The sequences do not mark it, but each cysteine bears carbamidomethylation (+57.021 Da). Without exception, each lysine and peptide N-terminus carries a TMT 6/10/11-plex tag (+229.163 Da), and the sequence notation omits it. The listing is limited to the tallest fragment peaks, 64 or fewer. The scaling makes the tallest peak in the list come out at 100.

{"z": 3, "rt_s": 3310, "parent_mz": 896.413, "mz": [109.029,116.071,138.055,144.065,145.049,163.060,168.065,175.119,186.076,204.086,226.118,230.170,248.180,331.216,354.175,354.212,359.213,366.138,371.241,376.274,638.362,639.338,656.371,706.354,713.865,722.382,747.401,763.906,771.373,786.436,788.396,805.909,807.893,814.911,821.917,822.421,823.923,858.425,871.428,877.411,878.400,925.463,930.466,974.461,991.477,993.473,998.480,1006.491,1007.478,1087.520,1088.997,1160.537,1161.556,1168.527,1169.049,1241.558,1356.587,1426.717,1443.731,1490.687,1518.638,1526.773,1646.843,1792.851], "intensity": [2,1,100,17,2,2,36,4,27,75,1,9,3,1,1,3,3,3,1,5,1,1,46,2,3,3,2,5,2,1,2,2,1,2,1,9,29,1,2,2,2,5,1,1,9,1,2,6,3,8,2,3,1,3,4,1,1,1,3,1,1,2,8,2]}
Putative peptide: EN[Glycan:HexNAc3Hex3Fuc1]ISDPTSPVR isolated at M+2
Match probability: 0.90
Elemental formula: C106[13C]4H182N19[15N]O56 | Calculated mass: 2684.2113 Da | Explained intensity: 81% | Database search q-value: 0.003 | Neutral mass: 2686.217 Da (M+2 peak) | Residues the ladder does not order: N2-I3, S4-D5, P6-S8, P9-V10
Assigned peaks: 138.055 = HexNAc fragment; 144.065 = HexNAc fragment; 168.065 = HexNAc-2H2O; 175.119 = y1; 186.076 = HexNAc-H2O; 204.086 = HexNAc; 230.170 = cleaved tag; 331.216 = a1; 354.212 = y3-NH3; 359.213 = b1; 366.138 = HexHexNAc; 371.241 = y3; 638.362 = y6-H2O; 639.338 = y6-NH3; 656.371 = y6; 722.382 = Y0++; 771.373 = b5-NH3; 788.396 = b5; 823.923 = Y1++; 858.425 = y8; 925.463 = Y2++; 998.480 = Y2+Fuc++; 1006.491 = Y3++; 1087.520 = Y4++; 1168.527 = Y5++; 1646.843 = Y1

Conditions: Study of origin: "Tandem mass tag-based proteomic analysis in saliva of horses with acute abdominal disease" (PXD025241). Sample: Equus caballus. The study asks how the salivary proteome of horses changes with acute abdominal disease, to find possible biomarkers. Saliva from diseased horses and healthy horses was labelled with TMT 6-plex and run in multiplexed sets, each containing a pooled internal standard. The sample: material: saliva; mixed conditions: acute abdominal disease and healthy horses with pooled internal standard. The peptides come from proteins digested with trypsin. Measured on Q Exactive Plus.